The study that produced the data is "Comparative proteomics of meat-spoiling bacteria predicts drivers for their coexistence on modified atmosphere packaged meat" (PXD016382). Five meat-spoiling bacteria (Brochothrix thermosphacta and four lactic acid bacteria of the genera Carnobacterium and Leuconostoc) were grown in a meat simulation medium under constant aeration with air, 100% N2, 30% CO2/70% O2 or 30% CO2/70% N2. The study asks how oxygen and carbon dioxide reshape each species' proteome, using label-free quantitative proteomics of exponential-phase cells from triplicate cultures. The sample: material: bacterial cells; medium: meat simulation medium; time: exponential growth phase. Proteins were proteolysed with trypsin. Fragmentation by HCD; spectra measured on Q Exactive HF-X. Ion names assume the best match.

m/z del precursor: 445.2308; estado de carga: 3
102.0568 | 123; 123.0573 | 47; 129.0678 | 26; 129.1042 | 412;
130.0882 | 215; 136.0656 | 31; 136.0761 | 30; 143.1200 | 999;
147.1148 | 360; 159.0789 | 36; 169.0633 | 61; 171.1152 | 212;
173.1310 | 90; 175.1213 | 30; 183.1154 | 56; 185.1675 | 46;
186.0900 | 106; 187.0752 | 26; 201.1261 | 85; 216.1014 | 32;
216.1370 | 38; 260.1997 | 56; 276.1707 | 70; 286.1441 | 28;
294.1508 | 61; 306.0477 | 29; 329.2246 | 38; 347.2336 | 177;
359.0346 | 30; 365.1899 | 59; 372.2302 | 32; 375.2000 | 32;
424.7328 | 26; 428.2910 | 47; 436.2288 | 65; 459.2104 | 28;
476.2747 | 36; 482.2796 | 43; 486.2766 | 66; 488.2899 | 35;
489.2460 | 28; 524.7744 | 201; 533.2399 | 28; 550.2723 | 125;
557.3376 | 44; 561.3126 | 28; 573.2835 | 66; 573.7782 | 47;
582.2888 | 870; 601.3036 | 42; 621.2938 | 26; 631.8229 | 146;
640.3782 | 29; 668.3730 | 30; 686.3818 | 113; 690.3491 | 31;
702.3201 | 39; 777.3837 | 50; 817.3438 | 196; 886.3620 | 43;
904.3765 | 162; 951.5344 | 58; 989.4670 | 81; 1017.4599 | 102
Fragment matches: 147.1148 y1, 260.1997 y2, 347.2336 y3, 424.7328 y7++, 524.7744 y9++, 582.2888 y10++, 631.8229 y11++, 171.1152 b2, 286.1441 b3, 129.1042 y1-H2O, 130.0882 y1-NH3, 329.2246 y3-H2O, 573.2835 y10-H2O++, 573.7782 y10-NH3++, 143.1200 a2, 159.0789 internal DA-CO, 173.1310 internal SL-CO, 183.1154 internal SL-H2O, 187.0752 internal DA, 201.1261 internal SL, 102.0568 immonium E
Potential peptides: {"AVDAERETDSLK": "99%"}
Molecular formula: C54H92N16O23
Theoretical neutral mass: 1332.6521 Da
Mass error: +13.8 ppm
Share of listed intensity explained: 65%
Cleavages seen: 7 of 11
Residues whose order the peaks leave open: A4-E5, R6-D9
Further peaks fit a co-eluting peptide: KVTVEEVNAAM[Oxidation]K, 3+, precursor 445.58. Ions: 294.1508 y2, 365.1899 y3, 428.2910 b4, 436.2288 y4, 550.2723 y5, 557.3376 b5, 686.3818 b6